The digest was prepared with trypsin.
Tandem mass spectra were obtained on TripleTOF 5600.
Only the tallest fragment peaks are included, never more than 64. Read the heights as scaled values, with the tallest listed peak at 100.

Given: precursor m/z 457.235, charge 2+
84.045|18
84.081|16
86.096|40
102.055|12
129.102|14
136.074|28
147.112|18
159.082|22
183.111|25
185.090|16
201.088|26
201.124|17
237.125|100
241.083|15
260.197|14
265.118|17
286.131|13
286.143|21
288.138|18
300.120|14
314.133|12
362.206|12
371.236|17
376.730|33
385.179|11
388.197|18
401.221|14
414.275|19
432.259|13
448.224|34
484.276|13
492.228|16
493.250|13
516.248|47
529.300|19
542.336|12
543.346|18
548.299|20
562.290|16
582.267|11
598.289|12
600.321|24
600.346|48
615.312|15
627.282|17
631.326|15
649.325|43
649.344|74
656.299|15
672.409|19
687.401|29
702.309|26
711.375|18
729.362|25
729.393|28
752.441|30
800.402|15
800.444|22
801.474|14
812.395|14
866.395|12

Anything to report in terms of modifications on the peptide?
Yes, report acetylation on the N-terminus.

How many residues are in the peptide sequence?
9 residues long.

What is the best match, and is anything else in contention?
#1 (+42.01)-AAEADGPLK, probability 99%

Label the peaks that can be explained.
ion	m/z
y1 +K	147.112
y2 +L	260.197
y4 +GP	414.275
y5 +D	529.300
y6 +A	600.346
y8 +AE	800.402
b2 +(+42.01)-AA	185.090
b3 +E	314.133
b4 +A	385.179
y1-H2O	129.102
y7-H2O	711.375
a3	286.143
prec-H2O^2+	448.224
imm(E-H2O)	84.045
imm(K-NH3)	84.081
imm(L/I)	86.096
imm(E)	102.055

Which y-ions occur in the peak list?
y1, y2, y4, y5, y6 and y8.